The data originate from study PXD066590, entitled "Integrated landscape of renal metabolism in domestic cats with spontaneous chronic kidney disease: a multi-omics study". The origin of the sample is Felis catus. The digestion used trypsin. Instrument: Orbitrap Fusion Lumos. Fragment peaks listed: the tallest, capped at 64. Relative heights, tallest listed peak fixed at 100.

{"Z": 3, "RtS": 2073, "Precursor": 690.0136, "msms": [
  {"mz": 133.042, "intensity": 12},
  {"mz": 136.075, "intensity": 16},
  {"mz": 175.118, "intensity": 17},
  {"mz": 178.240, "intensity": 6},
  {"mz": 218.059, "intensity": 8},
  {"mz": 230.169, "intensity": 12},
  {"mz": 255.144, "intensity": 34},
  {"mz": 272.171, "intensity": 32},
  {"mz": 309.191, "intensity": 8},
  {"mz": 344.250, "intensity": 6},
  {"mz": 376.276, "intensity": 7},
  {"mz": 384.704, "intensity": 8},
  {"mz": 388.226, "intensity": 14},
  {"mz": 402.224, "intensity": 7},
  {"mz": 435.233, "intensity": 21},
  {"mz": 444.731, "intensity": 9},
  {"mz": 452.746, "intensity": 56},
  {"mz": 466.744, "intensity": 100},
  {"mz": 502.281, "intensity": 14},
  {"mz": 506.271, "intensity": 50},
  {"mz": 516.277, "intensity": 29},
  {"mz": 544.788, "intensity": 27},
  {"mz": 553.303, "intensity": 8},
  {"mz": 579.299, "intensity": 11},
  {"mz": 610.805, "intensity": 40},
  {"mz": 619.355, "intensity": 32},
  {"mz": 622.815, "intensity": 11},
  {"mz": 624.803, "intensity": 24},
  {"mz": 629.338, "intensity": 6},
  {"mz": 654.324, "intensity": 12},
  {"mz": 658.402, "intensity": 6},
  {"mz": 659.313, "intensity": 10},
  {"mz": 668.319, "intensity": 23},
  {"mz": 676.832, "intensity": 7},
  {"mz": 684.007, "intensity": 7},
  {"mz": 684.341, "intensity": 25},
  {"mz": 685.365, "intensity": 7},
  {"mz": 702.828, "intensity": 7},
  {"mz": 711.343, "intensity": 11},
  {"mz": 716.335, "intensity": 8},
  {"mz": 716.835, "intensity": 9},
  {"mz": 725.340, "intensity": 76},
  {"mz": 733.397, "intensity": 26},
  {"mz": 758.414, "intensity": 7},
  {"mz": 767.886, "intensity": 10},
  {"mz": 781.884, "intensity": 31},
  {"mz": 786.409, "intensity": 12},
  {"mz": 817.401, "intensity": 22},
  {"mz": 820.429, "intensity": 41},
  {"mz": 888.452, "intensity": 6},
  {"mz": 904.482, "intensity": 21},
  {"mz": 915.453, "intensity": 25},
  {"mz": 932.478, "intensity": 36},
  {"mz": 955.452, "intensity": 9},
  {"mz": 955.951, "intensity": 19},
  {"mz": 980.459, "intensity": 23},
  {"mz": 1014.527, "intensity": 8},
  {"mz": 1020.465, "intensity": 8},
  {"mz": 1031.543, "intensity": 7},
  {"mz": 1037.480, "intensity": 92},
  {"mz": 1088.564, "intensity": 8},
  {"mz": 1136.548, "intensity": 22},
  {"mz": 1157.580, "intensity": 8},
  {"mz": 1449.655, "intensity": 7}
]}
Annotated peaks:
  175.118 y1 +R
  272.171 y2 +P
  435.233 y3 +Y
  506.271 y4 +A
  619.355 y5 +I
  733.397 y6 +N
  820.429 y7 +S
  980.459 y8 +C[+57.0215]
  1037.480 y9 +G
  1136.548 y10 +V
  402.224 b5++
  932.478 b6 +E
  466.744 b6++
  1031.543 b7 +V
  516.277 b7++
  1088.564 b8 +G
  544.788 b8++
  624.803 b9++ +C[+57.0215]
  668.319 b10++ +S
  725.340 b11++ +N
  781.884 b12++ +I
  817.401 b13++ +A
  255.144 y2-NH3
  685.365 b4-NH3
  786.409 b5-NH3
  915.453 b6-NH3
  1014.527 b7-NH3
  659.313 b10-H2O++
  716.335 b11-H2O++
  904.482 a6
  684.007 precursor-H2O+++
  684.341 precursor-NH3+++
  218.059 internal-C[+57.0215]G
  133.042 immonium C(cam)
  136.075 immonium Y
  230.169 tag ion
  716.835 b11-H2O++ M+1
Peptide call: [+229.1629]-RVC[+57.0215]GTEVGC[+57.0215]SNIAYPR
Confidence: 99%
PTMs: a TMT 6/10/11-plex tag on the N-terminus, carbamidomethylation on C3 and carbamidomethylation on C9
Molecular formula: C83[13C]4H143N26[15N]O27S2
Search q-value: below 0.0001
Order not shown by the fragments: R1-T5